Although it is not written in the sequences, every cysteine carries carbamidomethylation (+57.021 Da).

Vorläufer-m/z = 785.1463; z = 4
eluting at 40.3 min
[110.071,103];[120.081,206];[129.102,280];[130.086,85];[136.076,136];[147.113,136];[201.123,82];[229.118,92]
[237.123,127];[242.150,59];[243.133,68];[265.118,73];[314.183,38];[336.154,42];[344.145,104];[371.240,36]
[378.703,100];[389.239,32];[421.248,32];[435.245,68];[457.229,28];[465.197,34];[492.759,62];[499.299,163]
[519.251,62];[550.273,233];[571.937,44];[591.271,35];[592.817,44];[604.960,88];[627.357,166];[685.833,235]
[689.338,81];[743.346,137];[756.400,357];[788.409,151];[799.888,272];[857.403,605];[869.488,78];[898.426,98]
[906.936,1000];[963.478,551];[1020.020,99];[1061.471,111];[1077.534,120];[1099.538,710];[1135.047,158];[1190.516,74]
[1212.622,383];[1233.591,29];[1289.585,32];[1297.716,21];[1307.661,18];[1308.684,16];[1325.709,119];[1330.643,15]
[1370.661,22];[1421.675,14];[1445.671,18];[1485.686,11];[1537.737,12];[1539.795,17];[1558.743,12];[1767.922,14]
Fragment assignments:
- imm. H, 110.071
- y1-18, 129.102
- y1-17, 130.086
- y1, 147.113
- internal LD-28, 201.123
- internal LD, 229.118
- internal LQ, 242.150
- internal EL, 243.133
- b5^2, 314.183
- internal LDD, 344.145
- b3, 371.240
- b6^2, 378.703
- y3, 389.239
- b7^2, 435.245
- internal LDDL, 457.229
- b8^2, 492.759
- b4, 499.299
- b9^2, 550.273
- y14^3, 571.937
- y15^3, 604.960
- b5, 627.357
- y11^2, 685.833
- y12^2, 743.346
- b6, 756.400
- y13^2, 799.888
- y14^2, 857.403
- b7, 869.488
- y15-17^2, 898.426
- y15^2, 906.936
- y16^2, 963.478
- y17^2, 1020.020
- y18^2, 1077.534
- b9, 1099.538
- y19^2, 1135.047
- b10, 1212.622
- y10, 1233.591
- a11, 1297.716
- b11-17, 1308.684
- b11, 1325.709
- y11, 1370.661
- y12, 1485.686
- b13, 1539.795
- b15, 1767.922
Peptide: TRLQQELDDLLVDLDHQRQSACNLEK
Confidence: 0.99
Modifications: only the fixed ones; Molecular formula: C130H217N41O47S; Monoisotopic mass: 3136.5571 Da; Explained intensity: 84%; Precursor neutral mass: 3136.556 Da; Stretches of unproven order: T1-L3, Q17-N23, L24-E25

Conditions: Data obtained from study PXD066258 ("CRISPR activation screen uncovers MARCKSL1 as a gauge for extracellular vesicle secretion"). Material from Homo sapiens was analysed. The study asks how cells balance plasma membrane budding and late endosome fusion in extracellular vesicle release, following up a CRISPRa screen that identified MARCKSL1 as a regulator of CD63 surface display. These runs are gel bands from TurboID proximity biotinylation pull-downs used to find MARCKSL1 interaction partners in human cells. Enzyme: trypsin. Peptide fragmentation: HCD.